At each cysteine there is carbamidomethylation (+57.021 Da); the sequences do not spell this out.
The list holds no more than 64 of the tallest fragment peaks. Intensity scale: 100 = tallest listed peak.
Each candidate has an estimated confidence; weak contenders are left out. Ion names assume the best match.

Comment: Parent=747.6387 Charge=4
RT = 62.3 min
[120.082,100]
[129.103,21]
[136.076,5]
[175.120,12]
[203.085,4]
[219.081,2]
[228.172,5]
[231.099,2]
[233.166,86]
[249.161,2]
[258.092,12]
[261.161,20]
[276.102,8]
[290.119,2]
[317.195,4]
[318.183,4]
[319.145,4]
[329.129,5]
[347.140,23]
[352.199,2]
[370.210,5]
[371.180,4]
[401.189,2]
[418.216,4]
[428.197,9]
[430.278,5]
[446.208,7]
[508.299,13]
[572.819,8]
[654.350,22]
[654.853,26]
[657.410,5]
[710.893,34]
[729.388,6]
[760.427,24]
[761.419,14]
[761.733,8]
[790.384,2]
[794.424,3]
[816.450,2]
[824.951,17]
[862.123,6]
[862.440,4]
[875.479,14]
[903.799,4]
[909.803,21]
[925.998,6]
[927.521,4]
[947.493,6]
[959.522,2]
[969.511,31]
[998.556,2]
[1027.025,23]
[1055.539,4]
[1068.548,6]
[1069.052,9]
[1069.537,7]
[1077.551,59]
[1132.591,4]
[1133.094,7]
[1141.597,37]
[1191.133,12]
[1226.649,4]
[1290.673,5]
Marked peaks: 120.082: immonium F | 233.166: a2 | 1077.551: y19++ | 1141.597: y20++ | 710.893: y12++ | 969.511: y17++ | 654.853: y11++ isotope | 760.427: y13++ | 1027.025: y18++ | 347.140: int GSMA | 654.350: y11++ | 909.803: y25+++ | 261.161: b2 | 824.951: y14++ | 875.479: y15++ | 508.299: y9++ | 258.092: int GSM-H2O | 175.120: y1 | 1191.133: y21++ | 1069.052: y19-H2O++ isotope | 276.102: int GSM | 572.819: y10++ | 1133.094: y20-NH3++ | 925.998: y16++ | 947.493: y26+++ | 1068.548: y19-H2O++ | 1290.673: y11-NH3 | 136.076: immonium Y | 228.172: int VK | 657.410: y6 | 430.278: y4 | 317.195: y3 | 203.085: int MA | 318.183: b3 | 927.521: y8-NH3 | 1226.649: y22++ | 1132.591: y20-H2O++ | 794.424: y21+++ | 231.099: int TE | 290.119: int SMA | 998.556: y9-NH3 | 816.450: b8-H2O | 219.081: int SM
Top candidate: FLGSMAVKTDSTTEVIYEAMRQVLAAR
Probability correct: 0.99
PTMs: none; Chemical formula: C130H215N35O41S2; Precursor error: +0.0 ppm; Taxon: Homo sapiens; Observed mass: 2986.526 Da; Residues the ladder does not order: S4-M5, A19-R21, Q22-V23

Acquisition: Source species: Homo sapiens. Protease for the digest: trypsin. These are HCD spectra.